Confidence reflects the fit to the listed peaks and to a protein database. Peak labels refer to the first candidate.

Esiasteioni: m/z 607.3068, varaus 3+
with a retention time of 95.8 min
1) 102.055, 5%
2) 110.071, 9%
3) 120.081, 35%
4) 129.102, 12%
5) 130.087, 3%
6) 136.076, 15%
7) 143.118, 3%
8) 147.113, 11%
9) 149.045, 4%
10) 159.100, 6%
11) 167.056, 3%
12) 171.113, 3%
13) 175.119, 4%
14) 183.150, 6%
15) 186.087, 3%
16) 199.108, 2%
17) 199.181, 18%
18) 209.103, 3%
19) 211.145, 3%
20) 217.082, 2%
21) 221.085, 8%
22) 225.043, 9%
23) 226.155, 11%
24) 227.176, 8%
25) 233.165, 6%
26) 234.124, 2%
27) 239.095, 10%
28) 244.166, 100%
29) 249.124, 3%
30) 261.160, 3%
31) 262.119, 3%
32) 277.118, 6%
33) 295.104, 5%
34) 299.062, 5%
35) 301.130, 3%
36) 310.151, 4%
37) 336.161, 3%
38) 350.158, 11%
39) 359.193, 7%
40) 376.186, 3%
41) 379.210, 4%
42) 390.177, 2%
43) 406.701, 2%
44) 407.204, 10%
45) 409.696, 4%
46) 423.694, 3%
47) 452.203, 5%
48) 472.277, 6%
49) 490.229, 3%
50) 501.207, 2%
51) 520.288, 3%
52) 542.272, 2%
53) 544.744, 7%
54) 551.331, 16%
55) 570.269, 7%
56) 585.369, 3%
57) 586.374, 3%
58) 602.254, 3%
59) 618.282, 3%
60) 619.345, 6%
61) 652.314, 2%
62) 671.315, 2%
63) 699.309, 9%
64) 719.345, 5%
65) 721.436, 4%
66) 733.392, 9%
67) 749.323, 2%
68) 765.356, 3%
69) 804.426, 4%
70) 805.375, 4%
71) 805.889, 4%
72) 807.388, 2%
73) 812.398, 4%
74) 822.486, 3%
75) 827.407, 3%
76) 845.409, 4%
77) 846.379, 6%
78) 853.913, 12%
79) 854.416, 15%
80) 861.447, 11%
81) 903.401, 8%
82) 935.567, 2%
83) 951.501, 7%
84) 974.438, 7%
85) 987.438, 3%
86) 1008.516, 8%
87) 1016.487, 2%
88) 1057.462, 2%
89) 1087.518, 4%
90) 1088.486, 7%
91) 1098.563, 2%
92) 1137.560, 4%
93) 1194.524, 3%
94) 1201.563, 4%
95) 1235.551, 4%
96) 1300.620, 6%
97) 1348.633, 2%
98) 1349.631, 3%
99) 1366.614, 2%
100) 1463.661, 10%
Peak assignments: 147.11: y1+, 244.17: y2+, 359.19: y3+, 472.28: y4+, 619.35: y5+, 733.39: y6+, 804.43: y7+, 861.45: y8+, 1008.52: y9+, 1137.56: y10+, 1300.62: y11+, 719.35: y12++, 853.91: y15++, 211.15: b2+, 520.29: b5+, 812.40: b7+, 406.70: b7++, 1016.49: b9+, 1087.52: b10+, 1201.56: b11+, 1348.63: b12+, 129.10: y1-H2O+, 130.09: y1-NH3+, 226.16: y2-H2O+, 183.15: a2+, 171.11: int. PT-CO, 186.09: int. AN, 199.11: int. PT, 209.10: int. AH, 233.17: int. FI-CO, 234.12: int. NF-CO, 249.12: int. EF-CO, 261.16: int. FI, 262.12: int. NF, 277.12: int. EF, 301.13: int. HY, 310.15: int. TAH, 376.19: int. FID, 390.18: int. FGAN, 407.20: int. PTAH, 490.23: int. NFID, 501.21: int. AHYE, 570.27: int. PTAHY, 699.31: int. PTAHYE, 102.06: Imm-E, 110.07: Imm-H, 120.08: Imm-F, 136.08: Imm-Y, 854.42: y15++ iso1, 1349.63: b12+ iso1
Shortlist:
1. IPTAHYEFGANFIDPK (prob. 99%)
Modified residues: none; Mass error: +2.5 ppm; Matched intensity: 62%; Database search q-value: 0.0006; Residues the ladder does not order: T3-A4

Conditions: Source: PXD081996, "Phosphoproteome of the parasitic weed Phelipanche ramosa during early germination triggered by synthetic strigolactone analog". Sample conditions: organism: Phelipanche ramosa; material: seeds. The peptides result from digestion with trypsin. These are HCD spectra acquired on Orbitrap Exploris 240.